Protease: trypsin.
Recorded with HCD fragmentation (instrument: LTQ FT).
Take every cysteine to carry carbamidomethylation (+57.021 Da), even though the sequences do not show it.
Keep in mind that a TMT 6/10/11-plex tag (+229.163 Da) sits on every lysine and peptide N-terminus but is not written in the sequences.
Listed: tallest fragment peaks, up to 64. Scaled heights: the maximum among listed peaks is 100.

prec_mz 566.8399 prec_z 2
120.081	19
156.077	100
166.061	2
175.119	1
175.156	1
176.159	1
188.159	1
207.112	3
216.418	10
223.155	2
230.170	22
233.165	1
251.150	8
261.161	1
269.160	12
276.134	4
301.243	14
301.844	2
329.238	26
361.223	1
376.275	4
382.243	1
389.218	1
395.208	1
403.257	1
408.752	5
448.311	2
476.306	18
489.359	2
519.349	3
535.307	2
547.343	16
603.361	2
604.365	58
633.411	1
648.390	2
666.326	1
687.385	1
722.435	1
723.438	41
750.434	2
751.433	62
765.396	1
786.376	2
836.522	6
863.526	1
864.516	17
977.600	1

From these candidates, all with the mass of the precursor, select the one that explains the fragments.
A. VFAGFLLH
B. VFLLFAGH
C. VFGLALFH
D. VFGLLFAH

It's A: VFAGFLLH.

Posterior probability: 99%
Assignments: imm F (120.08); y1 (156.08); cleaved tag (230.17); int(FL-CO) (233.17); y2-H2O (251.15); int(FL) (261.16); y2 (269.16); int(FAG) (276.13); a1 (301.24); b1 (329.24); y3 (382.24); int(AGFL) (389.22); a2 (448.31); b2 (476.31); a3 (519.35); b3 (547.34); b4 (604.37); a5 (723.44); b5 (751.43); a6 (836.52); b6 (864.52); b7 (977.60)